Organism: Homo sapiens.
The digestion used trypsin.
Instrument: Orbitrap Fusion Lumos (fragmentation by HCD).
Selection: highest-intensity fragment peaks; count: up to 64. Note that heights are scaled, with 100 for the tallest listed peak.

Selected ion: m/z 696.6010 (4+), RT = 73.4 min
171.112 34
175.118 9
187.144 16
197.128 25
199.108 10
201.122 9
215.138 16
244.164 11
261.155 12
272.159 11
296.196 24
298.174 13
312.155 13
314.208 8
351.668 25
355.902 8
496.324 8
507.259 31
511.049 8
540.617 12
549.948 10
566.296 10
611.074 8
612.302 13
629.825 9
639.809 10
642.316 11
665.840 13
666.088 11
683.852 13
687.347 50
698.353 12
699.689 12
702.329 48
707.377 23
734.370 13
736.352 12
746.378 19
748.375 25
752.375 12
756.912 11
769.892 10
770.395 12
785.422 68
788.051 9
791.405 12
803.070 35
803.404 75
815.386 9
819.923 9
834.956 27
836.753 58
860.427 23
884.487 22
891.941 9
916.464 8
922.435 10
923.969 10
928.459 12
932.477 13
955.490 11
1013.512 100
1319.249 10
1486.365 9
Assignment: VATPVDWKDGDSVM(cam)VLPTIPEEEAK - 10% / VATPVDWK(cam)DGDSVMVLPTIPEEEAK - 5% / VATPVDWKD(cam)GDSVMVLPTIPEEEAK - 5% / VATPVDWKDGD(cam)SVMVLPTIPEEEAK - 5% / something unlisted - 75%
What each peak is under the best match: 702.33 [y(6)], 351.67 [y(6) 2+], 916.46 [y(8) +TI], 1013.51 [y(9) +P], 507.26 [y(9) 2+], 707.38 [y(12) 2+ +M(cam)VL], 756.91 [y(13) 2+ +V], 734.37 [y(19) 3+], 171.11 [b(2) +VA], 272.16 [b(3) +T], 201.12 [y(2)-NH3], 698.35 [y(12)-H2O 2+], 748.38 [y(13)-NH3 2+], 791.41 [y(14)-H2O 2+], 244.16 [a(3)], 928.46 [p 3+], 298.17 [int(TPV)], 312.16 [int(PVD)]